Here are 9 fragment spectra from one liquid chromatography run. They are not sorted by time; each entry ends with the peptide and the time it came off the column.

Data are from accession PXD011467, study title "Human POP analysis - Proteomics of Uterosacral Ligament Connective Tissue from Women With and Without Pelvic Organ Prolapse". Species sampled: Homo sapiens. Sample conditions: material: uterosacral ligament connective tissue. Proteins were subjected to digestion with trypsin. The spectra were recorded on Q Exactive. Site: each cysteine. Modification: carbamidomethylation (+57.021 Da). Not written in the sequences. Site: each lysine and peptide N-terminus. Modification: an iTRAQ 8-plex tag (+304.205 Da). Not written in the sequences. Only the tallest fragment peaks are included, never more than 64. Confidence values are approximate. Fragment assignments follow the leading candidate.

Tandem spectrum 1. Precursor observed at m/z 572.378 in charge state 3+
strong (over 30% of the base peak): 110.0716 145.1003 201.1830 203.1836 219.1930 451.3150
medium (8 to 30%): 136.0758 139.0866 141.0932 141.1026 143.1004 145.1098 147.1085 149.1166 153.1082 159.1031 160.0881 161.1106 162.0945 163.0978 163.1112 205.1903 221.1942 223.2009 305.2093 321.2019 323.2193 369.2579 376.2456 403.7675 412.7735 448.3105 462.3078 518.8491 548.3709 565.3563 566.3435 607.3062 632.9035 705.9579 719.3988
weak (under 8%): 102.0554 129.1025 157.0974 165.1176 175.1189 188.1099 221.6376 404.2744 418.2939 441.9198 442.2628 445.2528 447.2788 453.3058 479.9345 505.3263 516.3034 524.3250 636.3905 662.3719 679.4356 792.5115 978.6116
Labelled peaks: y1 +K at 451.3150 | y2 +D at 566.3435 | y4 +LL at 792.5115 | y6 +SV at 978.6116 | b1(2+) +K at 369.2579 | b2(2+) +S at 412.7735 | b3(2+) +V at 462.3078 | b4(2+) +L at 518.8491 | b6(2+) +LD at 632.9035 | b2-H2O(2+) at 403.7675 | b3-H2O(2+) at 453.3058 | whole tag at 305.2093
Proposed peptide: KSVLLDK
Certainty: near certain
Eluted at 37.0 min

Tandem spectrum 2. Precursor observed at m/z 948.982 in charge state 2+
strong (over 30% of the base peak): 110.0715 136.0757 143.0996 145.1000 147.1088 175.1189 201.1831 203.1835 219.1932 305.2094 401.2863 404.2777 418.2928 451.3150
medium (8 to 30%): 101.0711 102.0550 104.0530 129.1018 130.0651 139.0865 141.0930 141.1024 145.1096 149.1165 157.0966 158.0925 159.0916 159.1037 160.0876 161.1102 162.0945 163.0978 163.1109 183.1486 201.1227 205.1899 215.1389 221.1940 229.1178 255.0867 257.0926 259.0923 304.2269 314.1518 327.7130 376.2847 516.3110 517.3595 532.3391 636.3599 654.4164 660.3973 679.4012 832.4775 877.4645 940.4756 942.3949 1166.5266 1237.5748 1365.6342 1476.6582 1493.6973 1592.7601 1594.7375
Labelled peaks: y1 +R at 175.1189 | y3 +IL at 401.2863 | y4 +D at 516.3110 | y7 +MVM at 877.4645 | y9 +CE at 1166.5266 | y10 +A at 1237.5748 | y11 +Q at 1365.6342 | y12 +Q at 1493.6973 | b1 +V at 404.2777 | b2 +Q at 532.3391 | b3 +Q at 660.3973 | y1-NH3 at 158.0925 | y12-NH3 at 1476.6582 | b11-NH3 at 1592.7601 | a1 at 376.2847 | prec-NH3(2+) at 940.4756 | imm. Q at 101.0711 | imm. E at 102.0550 | imm. M at 104.0530
Proposed peptide: VQQACEMVMDILR
Certainty: near certain
Eluted at 87.7 min

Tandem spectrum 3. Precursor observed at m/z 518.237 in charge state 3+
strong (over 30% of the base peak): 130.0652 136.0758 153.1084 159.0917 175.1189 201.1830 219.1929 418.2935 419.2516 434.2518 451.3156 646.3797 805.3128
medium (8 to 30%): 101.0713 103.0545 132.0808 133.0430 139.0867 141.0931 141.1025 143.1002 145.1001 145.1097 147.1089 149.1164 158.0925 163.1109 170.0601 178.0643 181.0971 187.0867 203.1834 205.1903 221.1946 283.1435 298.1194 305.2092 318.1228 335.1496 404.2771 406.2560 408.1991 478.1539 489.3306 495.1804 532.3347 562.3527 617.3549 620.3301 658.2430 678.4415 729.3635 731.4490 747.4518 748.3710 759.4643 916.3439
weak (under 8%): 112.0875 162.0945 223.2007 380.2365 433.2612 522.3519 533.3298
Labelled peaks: y1 +R at 175.1189 | y2 +C at 335.1496 | y3 +C at 495.1804 | y4 +Y at 658.2430 | y5 +F at 805.3128 | b1 +E at 434.2518 | b2 +W at 620.3301 | y1-NH3 at 158.0925 | y2-NH3 at 318.1228 | y3-NH3 at 478.1539 | y6-NH3 at 916.3439 | a1 at 406.2560 | imm. Q at 101.0713 | imm. R-NH3 at 112.0875 | imm. C(cam) at 133.0430 | imm. Y at 136.0758 | imm. W at 159.0917
Proposed peptide: EWQFYCCR
Certainty: near certain
Eluted at 42.7 min

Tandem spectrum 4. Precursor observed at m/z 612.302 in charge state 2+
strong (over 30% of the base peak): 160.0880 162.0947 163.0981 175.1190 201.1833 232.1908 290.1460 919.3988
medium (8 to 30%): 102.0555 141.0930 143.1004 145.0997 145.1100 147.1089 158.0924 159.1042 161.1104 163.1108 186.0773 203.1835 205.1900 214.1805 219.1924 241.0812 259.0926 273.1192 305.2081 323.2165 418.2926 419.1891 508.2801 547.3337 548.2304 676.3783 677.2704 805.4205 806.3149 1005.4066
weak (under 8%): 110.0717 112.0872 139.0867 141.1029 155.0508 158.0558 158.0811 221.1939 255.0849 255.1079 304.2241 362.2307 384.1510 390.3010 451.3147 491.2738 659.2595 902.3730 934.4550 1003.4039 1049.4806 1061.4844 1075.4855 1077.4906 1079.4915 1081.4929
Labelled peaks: y1 +R at 175.1190 | y2 +D at 290.1460 | y3 +E at 419.1891 | y4 +E at 548.2304 | y5 +E at 677.2704 | y6 +E at 806.3149 | b1 +L at 418.2926 | b2 +E at 547.3337 | b3 +E at 676.3783 | b4 +E at 805.4205 | b5 +E at 934.4550 | b6 +D at 1049.4806 | y1-NH3 at 158.0924 | y2-NH3 at 273.1192 | y5-H2O at 659.2595 | a1 at 390.3010 | imm. E at 102.0555 | imm. R-NH3 at 112.0872
Proposed peptide: LEEEEDR
Certainty: near certain
Eluted at 23.3 min

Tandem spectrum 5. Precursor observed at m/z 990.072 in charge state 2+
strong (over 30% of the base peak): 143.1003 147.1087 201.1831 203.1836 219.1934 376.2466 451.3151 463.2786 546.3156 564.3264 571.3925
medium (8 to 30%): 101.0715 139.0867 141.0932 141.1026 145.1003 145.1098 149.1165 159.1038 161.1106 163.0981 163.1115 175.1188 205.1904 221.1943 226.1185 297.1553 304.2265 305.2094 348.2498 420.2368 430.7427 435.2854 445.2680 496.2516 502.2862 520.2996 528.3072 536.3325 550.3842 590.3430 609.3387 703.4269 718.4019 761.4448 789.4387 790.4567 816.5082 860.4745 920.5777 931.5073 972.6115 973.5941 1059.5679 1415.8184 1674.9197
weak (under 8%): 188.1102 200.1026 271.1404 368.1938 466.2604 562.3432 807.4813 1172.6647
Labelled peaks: y1 +K at 451.3151 | y2 +V at 550.3842 | y4 +QE at 807.4813 | y5 +I at 920.5777 | y11 at 1415.8184 | b1 +A at 376.2466 | b2 +S at 463.2786 | b3 +T at 564.3264 | b5 +PG at 718.4019 | b6 +A at 789.4387 | b7 +A at 860.4745 | b8 +A at 931.5073 | b9 +Q at 1059.5679 | b10 +I at 1172.6647 | y4-NH3 at 790.4567 | b2-H2O at 445.2680 | b3-H2O at 546.3156 | a1 at 348.2498 | a2 at 435.2854 | a3 at 536.3325 | a6 at 761.4448 | internal GAA at 200.1026 | internal PGA at 226.1185 | internal AAQ at 271.1404 | internal PGAA at 297.1553 | internal PGAAA at 368.1938 | internal PGAAAQ at 496.2516 | imm. Q at 101.0715 | whole tag at 305.2094
Proposed peptide: ASTPGAAAQIQEVK
Certainty: near certain
Eluted at 32.0 min

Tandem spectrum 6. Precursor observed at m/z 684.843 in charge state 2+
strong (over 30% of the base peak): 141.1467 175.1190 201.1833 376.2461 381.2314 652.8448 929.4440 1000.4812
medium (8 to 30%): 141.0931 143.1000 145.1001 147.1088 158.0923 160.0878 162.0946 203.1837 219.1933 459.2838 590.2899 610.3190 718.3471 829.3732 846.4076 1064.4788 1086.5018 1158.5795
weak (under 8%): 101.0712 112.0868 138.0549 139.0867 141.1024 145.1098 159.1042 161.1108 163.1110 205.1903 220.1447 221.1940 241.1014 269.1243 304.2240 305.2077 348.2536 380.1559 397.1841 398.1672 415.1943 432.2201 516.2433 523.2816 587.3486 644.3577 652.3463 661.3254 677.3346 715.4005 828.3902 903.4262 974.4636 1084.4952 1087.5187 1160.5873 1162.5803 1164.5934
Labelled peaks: y1 +R at 175.1190 | y3 +QE at 432.2201 | y5 +GT at 590.2899 | y6 +A at 661.3254 | y7 +G at 718.3471 | y8 +Q at 846.4076 | b1 +A at 376.2461 | b2 +M(+15.99) at 523.2816 | y1-NH3 at 158.0923 | y3-NH3 at 415.1943 | y4-NH3 at 516.2433 | y8-H2O at 828.3902 | y8-NH3 at 829.3732 | y9-CH4SO at 929.4440 | b2-CH4SO at 459.2838 | b3-CH4SO at 587.3486 | b5-CH4SO at 715.4005 | a1 at 348.2536 | prec-CH4SO(2+) at 652.8448 | imm. Q at 101.0712 | imm. R-NH3 at 112.0868
Proposed peptide: AM(+15.99)QGAGTQER
Certainty: near certain
Eluted at 7.1 min

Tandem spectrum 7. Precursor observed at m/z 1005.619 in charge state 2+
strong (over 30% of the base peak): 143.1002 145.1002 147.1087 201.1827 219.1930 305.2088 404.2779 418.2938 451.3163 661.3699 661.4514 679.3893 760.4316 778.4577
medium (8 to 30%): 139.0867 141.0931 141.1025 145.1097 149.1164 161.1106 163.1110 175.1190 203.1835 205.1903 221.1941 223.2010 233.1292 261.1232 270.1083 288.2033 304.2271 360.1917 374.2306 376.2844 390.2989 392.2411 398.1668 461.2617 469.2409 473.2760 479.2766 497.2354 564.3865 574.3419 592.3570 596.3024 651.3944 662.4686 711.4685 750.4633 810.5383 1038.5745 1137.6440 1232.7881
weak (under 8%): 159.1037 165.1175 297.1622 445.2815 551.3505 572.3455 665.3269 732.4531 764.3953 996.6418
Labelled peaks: y1 +K at 451.3163 | y3 +PL at 661.4514 | y8 at 1232.7881 | b1 +S at 392.2411 | b2 +S at 479.2766 | b3 +L at 592.3570 | b4 +S at 679.3893 | b5 +V at 778.4577 | b7 +PY at 1038.5745 | b8 +V at 1137.6440 | b2-H2O at 461.2617 | b3-H2O at 574.3419 | a4 at 651.3944 | a5 at 750.4633 | internal VPY at 360.1917 | internal PYVI at 473.2760 | internal PYVIV at 572.3455 | whole tag at 305.2088
Proposed peptide: SSLSVPYVIVPLK
Certainty: near certain
Eluted at 64.7 min

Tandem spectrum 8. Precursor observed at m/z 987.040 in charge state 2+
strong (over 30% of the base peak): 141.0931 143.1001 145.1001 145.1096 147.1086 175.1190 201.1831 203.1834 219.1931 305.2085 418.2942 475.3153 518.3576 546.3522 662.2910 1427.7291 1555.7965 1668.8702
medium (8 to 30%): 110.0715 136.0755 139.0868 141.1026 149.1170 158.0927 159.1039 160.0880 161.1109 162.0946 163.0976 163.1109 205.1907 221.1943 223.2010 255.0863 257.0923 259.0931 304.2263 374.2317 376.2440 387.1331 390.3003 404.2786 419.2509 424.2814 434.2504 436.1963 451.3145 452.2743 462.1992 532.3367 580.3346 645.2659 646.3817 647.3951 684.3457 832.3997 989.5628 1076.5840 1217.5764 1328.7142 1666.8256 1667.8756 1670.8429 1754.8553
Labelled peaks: y1 +R at 175.1190 | y3 +CT at 436.1963 | y5 +PE at 662.2910 | y7 +GL at 832.3997 | y11 at 1217.5764 | y13 +PL at 1427.7291 | y15 +GA at 1555.7965 | b1 +L at 418.2942 | b2 +G at 475.3153 | b3 +A at 546.3522 | y1-NH3 at 158.0927 | y5-NH3 at 645.2659 | a1 at 390.3003 | a3 at 518.3576 | internal PEC at 387.1331
Proposed peptide: LGAPLSGLQGLPECTR
Certainty: near certain
Eluted at 57.6 min

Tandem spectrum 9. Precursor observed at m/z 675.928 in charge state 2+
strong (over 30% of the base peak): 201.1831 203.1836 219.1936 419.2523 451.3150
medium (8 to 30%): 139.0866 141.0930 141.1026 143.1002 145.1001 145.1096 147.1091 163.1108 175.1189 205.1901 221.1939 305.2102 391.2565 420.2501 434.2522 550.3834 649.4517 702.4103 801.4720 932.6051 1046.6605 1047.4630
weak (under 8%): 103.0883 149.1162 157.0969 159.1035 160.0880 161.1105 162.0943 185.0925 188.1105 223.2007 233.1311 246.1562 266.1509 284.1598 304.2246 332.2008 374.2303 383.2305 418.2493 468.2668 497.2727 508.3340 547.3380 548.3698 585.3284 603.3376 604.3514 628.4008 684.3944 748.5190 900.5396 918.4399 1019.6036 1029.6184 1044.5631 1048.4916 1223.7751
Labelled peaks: y1 +K at 451.3150 | y2 +V at 550.3834 | y3 +V at 649.4517 | y4 +V at 748.5190 | y6 +PS at 932.6051 | b1 +N at 419.2523 | b3 +PS at 603.3376 | b4 +V at 702.4103 | b5 +V at 801.4720 | b6 +V at 900.5396 | b3-H2O at 585.3284 | b4-H2O at 684.3944 | a1 at 391.2565 | internal PSV-H2O at 266.1509 | internal PSV at 284.1598 | whole tag at 305.2102
Proposed peptide: NPSVVVK
Certainty: near certain
Eluted at 24.6 min